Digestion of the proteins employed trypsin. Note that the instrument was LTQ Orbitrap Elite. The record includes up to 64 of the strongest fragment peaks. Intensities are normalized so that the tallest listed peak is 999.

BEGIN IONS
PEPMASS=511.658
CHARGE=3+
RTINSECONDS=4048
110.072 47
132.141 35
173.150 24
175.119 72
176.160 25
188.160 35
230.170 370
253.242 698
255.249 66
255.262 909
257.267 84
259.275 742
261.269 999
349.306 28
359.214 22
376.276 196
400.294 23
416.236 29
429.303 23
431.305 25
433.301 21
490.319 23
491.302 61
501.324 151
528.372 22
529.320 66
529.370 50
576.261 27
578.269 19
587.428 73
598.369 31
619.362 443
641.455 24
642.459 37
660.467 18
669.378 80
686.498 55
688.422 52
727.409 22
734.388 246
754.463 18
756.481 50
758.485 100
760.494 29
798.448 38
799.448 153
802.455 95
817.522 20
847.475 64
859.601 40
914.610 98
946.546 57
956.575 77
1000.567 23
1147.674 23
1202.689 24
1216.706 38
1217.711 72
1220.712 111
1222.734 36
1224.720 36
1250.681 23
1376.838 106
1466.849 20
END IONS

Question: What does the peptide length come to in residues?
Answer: Its length is 8 residues.

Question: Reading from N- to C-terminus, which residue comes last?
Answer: It is lysine (K).

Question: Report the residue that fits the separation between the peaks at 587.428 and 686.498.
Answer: The interval measures 99.070 and matches valine (V), residue mass 99.068.

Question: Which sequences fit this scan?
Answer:
1. [TMT6plex]-K[TMT6plex]VIN[Deamidated]GADK[TMT6plex] (99%)

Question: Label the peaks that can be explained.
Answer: 619.362 y(4) | 230.170 tag ion | 734.388 y(5) | 376.276 y(1) | 914.610 b(4) | 587.428 b(1) | 847.475 y(6) | 491.302 y(2) | 946.546 y(7) | 686.498 b(2) | 400.294 b(3)(2+)